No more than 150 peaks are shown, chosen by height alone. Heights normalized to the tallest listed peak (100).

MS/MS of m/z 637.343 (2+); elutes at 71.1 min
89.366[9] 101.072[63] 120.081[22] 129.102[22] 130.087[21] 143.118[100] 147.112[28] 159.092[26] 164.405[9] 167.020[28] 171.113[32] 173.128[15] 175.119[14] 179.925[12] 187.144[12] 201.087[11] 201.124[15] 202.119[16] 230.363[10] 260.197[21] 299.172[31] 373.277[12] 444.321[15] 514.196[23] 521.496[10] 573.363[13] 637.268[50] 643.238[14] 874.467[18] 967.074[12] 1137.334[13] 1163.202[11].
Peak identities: 147.11 is y1 | 260.20 is y2 | 373.28 is y3 | 444.32 is y4 | 573.36 is y5 | 874.47 is y7 | 171.11 is b2 | 299.17 is b3 | 129.10 is y1-H2O | 130.09 is y1-NH3 | 143.12 is a2 | 201.09 is internal-EA | 101.07 is Imm-Q | 159.09 is Imm-W
Potential peptides: {"AVQTDWEALLK": "very high, 99%"}
Monoisotopic mass: 1272.6714 Da; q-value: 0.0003; Order not fixed by the main ion series: A1-V2, D5-W6

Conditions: Cleavage enzyme: trypsin. Spectra were acquired by HCD fragmentation; the instrument was Q Exactive.